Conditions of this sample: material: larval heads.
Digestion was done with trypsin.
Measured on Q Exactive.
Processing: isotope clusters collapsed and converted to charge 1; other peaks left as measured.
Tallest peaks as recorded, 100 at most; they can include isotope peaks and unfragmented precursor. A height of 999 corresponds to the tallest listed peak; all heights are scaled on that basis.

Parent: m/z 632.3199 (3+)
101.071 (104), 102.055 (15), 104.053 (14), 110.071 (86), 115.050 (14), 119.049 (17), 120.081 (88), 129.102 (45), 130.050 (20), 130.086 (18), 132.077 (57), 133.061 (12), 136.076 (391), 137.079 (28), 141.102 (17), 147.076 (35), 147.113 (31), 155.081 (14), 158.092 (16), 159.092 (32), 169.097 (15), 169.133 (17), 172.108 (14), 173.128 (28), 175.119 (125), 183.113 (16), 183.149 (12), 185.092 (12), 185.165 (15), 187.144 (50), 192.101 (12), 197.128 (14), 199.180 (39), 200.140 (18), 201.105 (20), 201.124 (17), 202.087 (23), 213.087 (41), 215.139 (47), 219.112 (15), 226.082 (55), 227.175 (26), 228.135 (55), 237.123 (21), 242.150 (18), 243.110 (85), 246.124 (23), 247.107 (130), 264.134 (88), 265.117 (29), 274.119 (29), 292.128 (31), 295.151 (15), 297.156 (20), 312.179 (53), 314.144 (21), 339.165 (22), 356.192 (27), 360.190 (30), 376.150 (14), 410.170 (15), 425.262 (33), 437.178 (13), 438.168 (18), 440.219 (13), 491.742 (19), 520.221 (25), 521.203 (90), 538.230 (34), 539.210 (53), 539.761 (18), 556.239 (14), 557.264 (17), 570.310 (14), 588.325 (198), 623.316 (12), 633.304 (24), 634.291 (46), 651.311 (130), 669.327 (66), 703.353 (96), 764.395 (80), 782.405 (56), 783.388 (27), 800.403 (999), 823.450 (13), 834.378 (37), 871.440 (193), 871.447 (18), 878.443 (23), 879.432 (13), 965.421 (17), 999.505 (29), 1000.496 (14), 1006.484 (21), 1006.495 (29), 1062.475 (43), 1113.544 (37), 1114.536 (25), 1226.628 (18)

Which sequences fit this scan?
QYYTLLNQAPDYLHR [99%]

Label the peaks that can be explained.
800.40  y6
136.08  Imm-Y
588.33  y4
871.44  y7
651.31  b5-H2O
247.11  int(YT-H2O)
175.12  y1
101.07  a1
703.35  y5
264.13  a2
110.07  Imm-H
243.11  int(NQ)
764.40  b6-H2O
669.33  b5
782.41  b6
228.14  int(LN)
312.18  y2
539.21  b4-NH3
187.14  int(TL-CO)
215.14  int(TL)
213.09  int(PD)
199.18  int(LL-CO)
1113.54  y9
538.23  b4-H2O
425.26  y3
292.13  b2
274.12  b2-H2O
1006.50  b8-H2O
999.51  y8
265.12  int(YT)
137.08  Imm-Y iso1
356.19  int(LNQ)
783.39  y6-NH3
227.18  int(LL)
878.44  b7-H2O
314.14  int(NQA)
237.12  int(YT-CO)
297.16  int(QAP)
491.74  y8-NH3++
200.14  int(LN-CO)
1226.63  y10
438.17  b3-NH3
141.10  int(AP-CO)
158.09  y1-NH3
295.15  y2-NH3
169.10  int(AP)
376.15  int(PDY)
197.13  int(TL-H2O)
556.24  b4
879.43  b7-NH3
437.18  b3-H2O
185.09  int(PD-CO)

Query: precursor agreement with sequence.
Calculation gives m/z 632.3197, hence an error of +0.3 ppm.

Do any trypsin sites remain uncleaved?
No.